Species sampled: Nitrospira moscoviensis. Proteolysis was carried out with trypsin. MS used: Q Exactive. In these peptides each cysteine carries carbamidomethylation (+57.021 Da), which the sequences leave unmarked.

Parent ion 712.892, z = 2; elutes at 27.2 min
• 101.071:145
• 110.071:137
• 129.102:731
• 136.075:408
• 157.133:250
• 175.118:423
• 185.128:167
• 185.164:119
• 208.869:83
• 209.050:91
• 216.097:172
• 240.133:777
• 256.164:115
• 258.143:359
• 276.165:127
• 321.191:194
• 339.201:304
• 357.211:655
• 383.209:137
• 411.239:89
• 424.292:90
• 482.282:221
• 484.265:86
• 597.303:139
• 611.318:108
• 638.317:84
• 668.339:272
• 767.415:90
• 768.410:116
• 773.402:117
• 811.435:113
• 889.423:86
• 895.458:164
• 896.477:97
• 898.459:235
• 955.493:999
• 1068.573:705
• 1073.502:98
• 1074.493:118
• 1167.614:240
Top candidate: EKVIGSSLEAHVR
Confidence: firm, 99%
Elemental formula: C61H105N19O20; Monoisotopic mass: 1423.7783 Da; Intensity explained: 53%; Bond coverage: 9 of 12; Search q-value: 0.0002; Protein: Isoleucine--tRNA ligase (ileS, A0A0K2G8W7); Species: Nitrospira moscoviensis
Labelled peaks:
imm. H	110.07
y1	175.12
b2-H2O	240.13
b2	258.14
b3-H2O	339.20
b3	357.21
y3	411.24
y4	482.28
y5	611.32
y7	811.44
y8	898.46
y9	955.49
y10	1068.57